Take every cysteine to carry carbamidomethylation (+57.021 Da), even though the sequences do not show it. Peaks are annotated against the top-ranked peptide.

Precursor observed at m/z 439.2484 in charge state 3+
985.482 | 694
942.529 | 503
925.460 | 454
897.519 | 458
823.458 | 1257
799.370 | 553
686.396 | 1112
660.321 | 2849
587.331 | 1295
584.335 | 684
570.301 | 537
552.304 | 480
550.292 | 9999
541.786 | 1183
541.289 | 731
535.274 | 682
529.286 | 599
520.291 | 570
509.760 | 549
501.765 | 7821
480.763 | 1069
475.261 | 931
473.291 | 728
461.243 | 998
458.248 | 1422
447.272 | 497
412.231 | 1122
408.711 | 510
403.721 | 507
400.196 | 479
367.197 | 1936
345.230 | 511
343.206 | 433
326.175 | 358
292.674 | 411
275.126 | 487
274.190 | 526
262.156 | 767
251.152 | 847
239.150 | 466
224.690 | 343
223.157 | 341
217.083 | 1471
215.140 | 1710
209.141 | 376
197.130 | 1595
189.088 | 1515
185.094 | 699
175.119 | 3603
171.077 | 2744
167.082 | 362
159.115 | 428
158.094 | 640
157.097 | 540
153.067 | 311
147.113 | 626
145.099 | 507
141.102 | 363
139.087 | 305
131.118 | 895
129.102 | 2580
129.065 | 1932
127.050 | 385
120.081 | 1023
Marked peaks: 175.12 = y1 +R | 274.19 = y2 +V | 345.23 = y3 +A | 473.29 = y4 +Q | 587.33 = y5 +N | 686.40 = y6 +V | 823.46 = y7 +H | 412.23 = y7 2+ | 480.76 = y8 2+ +H | 158.09 = y1-NH3 | 570.30 = y5-NH3 | 403.72 = y7-NH3 2+ | 475.26 = b4-H2O | 215.14 = a2
Ranking:
#1 EILHHVNQAVR (prob. 0.99)
Modified residues: none | Elemental formula: C57H94N20O16 | Theoretical neutral mass: 1314.7157 Da | Precursor mass error: +5.8 ppm | Backbone bonds with an ion: 8 of 10 | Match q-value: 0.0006 | Protein's organism: Mus musculus | Neutral mass: 1314.723 Da

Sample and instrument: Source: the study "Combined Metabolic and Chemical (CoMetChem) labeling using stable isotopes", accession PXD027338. The sample material stems from Mus musculus. Sample details: strain: RAW 264.7; material: histones from macrophage cell nuclei; extract: acid extraction, chemical acetylation with 13C4,D6-acetic anhydride, tryptic digest; method: nano-LC-MS/MS, Orbitrap, DDA with inclusion list. Protein cleavage by trypsin. Fragmentation used: HCD.